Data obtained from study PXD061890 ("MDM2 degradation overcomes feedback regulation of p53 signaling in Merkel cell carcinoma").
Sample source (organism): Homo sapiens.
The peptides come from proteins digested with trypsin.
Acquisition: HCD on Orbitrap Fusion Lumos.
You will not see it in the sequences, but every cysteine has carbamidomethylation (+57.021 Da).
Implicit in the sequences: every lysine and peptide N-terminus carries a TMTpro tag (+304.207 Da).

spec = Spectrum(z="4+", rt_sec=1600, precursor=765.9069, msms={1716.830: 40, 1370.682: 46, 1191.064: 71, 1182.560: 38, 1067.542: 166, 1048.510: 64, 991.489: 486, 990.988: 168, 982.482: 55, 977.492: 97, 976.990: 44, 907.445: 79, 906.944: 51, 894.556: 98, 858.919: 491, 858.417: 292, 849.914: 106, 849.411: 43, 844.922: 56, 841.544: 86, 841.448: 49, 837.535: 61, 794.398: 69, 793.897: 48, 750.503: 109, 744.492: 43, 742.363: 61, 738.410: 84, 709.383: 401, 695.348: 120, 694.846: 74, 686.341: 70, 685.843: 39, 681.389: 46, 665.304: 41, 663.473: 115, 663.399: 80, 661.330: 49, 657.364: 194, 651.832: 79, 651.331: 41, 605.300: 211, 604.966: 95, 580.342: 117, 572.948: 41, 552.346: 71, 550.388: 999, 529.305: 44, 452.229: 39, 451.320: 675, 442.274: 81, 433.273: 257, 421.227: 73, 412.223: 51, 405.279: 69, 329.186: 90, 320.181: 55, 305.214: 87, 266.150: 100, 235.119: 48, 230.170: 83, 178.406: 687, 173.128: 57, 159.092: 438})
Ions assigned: 451.320 = y1+ | 550.388 = y2+ | 663.473 = y3+ | 750.503 = y4+ | 837.535 = y5+ | 894.556 = y6+ | 442.274 = b1+ | 529.305 = b2+ | 657.364 = b3+ | 329.186 = b3++ | 841.448 = b5+ | 421.227 = b5++ | 1067.542 = b7+ | 651.331 = b9++ | 694.846 = b10++ | 793.897 = b12++ | 858.417 = b13++ | 906.944 = b14++ | 604.966 = b14+++ | 990.988 = b16++ | 320.181 = b3-H2O++ | 412.223 = b5-H2O++ | 1370.682 = b10-H2O+ | 685.843 = b10-H2O++ | 849.411 = b13-H2O++ | 982.482 = b16-NH3++ | 1191.064 = b20-NH3++ | 235.119 = internal-PH | 266.150 = internal-PPA | 452.229 = internal-PPAW | 159.092 = Imm-W | 305.214 = cleaved tag | 695.348 = b10++ isotope | 794.398 = b12++ isotope | 858.919 = b13++ isotope | 907.445 = b14++ isotope
Best candidate: HSQPSPEPHSPTEPPAWGSSIVK, high, 99%
Calculated monoisotopic mass: 3059.5962 Da
Precursor error: +0.8 ppm
Matched intensity: 60%
From protein: DENN domain-containing protein 4C (DENND4C, Q5VZ89)
Location: 964-986
Order not fixed by the main ion series: P4-S5, P6-E7, P8-H9, P11-T12, P15-A16